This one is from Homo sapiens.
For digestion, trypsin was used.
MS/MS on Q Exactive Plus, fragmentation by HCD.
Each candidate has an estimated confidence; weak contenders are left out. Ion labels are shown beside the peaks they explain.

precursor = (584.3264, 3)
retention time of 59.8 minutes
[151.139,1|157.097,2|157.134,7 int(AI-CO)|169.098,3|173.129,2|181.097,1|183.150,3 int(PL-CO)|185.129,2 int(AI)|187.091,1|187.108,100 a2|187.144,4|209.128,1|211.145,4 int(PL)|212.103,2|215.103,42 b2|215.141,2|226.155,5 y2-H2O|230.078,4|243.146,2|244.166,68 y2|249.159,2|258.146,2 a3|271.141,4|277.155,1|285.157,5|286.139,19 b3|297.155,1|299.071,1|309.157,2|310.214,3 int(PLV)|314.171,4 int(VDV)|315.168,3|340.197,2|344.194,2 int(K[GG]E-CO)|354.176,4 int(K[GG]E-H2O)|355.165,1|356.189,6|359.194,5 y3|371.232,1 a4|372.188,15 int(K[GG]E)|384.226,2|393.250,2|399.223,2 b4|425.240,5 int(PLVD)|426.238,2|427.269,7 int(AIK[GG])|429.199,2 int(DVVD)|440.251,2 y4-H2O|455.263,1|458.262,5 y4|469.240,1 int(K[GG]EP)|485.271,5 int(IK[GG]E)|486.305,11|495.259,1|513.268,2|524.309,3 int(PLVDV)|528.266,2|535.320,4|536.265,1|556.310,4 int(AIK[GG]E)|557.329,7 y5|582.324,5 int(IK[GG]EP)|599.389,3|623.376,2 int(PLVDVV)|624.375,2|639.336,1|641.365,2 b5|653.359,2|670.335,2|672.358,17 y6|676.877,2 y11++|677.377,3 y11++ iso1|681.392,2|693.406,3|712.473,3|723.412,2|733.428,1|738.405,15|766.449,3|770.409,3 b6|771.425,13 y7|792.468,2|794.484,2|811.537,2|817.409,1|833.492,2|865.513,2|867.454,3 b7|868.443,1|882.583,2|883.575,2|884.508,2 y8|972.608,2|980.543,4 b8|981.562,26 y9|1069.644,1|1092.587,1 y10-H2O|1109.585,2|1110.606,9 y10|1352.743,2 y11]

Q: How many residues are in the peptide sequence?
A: 15 residues long.

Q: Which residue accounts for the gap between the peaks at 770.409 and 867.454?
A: Between the peaks lies a gap of 97.045, matching proline (P), for which the residue mass is 97.053.

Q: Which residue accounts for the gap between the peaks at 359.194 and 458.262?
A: The separation is 99.068, consistent with valine (V) at residue mass 99.068.

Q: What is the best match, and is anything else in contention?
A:
1) DVAIK[GG]EPLVDVVDPK 0.99